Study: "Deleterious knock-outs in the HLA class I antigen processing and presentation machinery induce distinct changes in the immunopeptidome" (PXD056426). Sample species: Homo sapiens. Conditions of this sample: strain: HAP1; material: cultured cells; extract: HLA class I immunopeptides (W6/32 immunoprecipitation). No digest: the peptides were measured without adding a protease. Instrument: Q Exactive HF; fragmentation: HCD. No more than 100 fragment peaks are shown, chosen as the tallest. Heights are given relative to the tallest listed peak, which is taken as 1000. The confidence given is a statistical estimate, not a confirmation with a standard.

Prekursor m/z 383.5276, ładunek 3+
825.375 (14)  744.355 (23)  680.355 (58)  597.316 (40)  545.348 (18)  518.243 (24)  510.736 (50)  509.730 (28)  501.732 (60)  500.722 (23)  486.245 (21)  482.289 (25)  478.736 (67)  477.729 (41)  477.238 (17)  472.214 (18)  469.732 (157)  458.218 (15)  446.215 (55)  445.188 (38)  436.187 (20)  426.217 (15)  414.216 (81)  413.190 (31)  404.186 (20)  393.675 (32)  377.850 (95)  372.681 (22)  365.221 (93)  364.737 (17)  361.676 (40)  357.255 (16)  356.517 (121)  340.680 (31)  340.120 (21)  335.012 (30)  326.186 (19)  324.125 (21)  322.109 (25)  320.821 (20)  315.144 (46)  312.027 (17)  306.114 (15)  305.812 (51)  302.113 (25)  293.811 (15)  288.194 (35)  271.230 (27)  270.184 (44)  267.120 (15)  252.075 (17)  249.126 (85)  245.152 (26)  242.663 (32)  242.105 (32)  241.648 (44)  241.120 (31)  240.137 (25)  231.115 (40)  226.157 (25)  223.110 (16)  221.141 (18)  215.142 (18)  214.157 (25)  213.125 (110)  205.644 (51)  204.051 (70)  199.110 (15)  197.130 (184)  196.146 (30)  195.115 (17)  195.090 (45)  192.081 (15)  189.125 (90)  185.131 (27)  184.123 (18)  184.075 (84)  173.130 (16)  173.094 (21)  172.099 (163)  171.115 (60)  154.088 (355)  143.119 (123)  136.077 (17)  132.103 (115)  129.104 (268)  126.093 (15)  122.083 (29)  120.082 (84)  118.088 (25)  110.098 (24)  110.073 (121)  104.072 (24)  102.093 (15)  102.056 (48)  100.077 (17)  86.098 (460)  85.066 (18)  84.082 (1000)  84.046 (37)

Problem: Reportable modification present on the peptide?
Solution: Yes. To be listed: oxidation on M4.

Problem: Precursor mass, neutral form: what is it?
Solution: The calculation (m/z − 1.00728) × 3 returns 1147.561 Da.

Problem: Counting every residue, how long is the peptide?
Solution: Number of residues: 9.

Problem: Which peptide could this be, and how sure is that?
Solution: KEFM[Oxidation]DRHGI [high, 99%]

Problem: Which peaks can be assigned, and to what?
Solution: 84.046 is immonium E-H2O, 84.082 is immonium K-NH3, 86.098 is immonium L/I, 102.056 is immonium E, 110.073 is immonium H, 120.082 is immonium F, 132.103 is y1, 171.115 is y2-H2O, 189.125 is y2, 240.137 is b2-H2O, 241.120 is b2-NH3, 241.648 is y4++, 326.186 is y3, 340.680 is y6-CH4SO++, 372.681 is y6++, 377.850 is p-NH3+++, 414.216 is y7-CH4SO++, 446.215 is y7++, 472.214 is b7-NH3++, 478.736 is y8-CH4SO++, 482.289 is y4, 500.722 is b8-NH3++, 501.732 is y8-H2O++, 510.736 is y8++, 597.316 is y5, 680.355 is y6-CH4SO, 744.355 is y6

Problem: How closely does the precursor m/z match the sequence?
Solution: Since the calculated m/z is 383.5221, the error works out to +14.4 ppm.